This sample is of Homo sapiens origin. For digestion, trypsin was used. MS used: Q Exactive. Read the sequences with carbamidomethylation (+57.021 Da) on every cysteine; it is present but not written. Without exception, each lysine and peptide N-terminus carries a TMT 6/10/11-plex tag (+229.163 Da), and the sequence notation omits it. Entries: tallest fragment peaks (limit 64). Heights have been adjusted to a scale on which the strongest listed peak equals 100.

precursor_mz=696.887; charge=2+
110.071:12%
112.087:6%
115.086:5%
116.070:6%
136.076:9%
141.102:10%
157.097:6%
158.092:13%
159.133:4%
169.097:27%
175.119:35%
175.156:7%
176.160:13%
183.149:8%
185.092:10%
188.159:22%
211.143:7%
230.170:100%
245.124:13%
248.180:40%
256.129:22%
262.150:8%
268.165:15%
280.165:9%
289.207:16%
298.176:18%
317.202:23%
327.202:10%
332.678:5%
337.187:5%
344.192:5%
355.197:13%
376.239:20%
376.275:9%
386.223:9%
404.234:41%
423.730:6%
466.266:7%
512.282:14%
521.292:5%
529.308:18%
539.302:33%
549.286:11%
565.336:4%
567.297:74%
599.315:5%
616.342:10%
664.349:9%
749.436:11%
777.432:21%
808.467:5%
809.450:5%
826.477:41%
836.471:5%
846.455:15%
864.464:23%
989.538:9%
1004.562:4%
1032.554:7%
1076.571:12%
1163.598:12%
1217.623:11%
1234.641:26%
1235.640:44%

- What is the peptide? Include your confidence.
  SSYPISPAVSR [0.99]

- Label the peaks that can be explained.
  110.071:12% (unknown)
112.087:6% (Imm-R-NH3)
115.086:5% (unknown)
116.070:6% (unknown)
136.076:9% (Imm-Y)
141.102:10% (internal PA-CO)
157.097:6% (internal SP-CO)
158.092:13% (y1-NH3)
159.133:4% (unknown)
169.097:27% (internal PA)
175.119:35% (y1)
175.156:7% (unknown)
176.160:13% (unknown)
183.149:8% (internal PI-CO)
185.092:10% (internal SP)
188.159:22% (unknown)
211.143:7% (internal PI)
230.170:100% (tag ion)
245.124:13% (y2-NH3)
248.180:40% (unknown)
256.129:22% (internal SPA)
262.150:8% (y2)
268.165:15% (internal PAV)
280.165:9% (internal PIS-H2O)
289.207:16% (a1)
298.176:18% (internal PIS)
317.202:23% (b1)
327.202:10% (unknown)
332.678:5% (unknown)
337.187:5% (unknown)
344.192:5% (y3-NH3)
355.197:13% (internal SPAV)
376.239:20% (a2)
376.275:9% (unknown)
386.223:9% (b2-H2O)
404.234:41% (b2)
423.730:6% (unknown)
466.266:7% (internal PISPA)
512.282:14% (y5-NH3)
521.292:5% (unknown)
529.308:18% (y5)
539.302:33% (a3)
549.286:11% (b3-H2O)
565.336:4% (internal PISPAV)
567.297:74% (b3)
599.315:5% (y6-NH3)
616.342:10% (y6)
664.349:9% (b4)
749.436:11% (a5)
777.432:21% (b5)
808.467:5% (y8-H2O)
809.450:5% (y8-NH3)
826.477:41% (y8)
836.471:5% (a6)
846.455:15% (b6-H2O)
864.464:23% (b6)
989.538:9% (y9)
1004.562:4% (a8)
1032.554:7% (b8)
1076.571:12% (y10)
1163.598:12% (unknown)
1217.623:11% (unknown)
1234.641:26% (unknown)
1235.640:44% (unknown)

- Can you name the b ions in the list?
  b1, b2, b3, b4, b5, b6 and b8.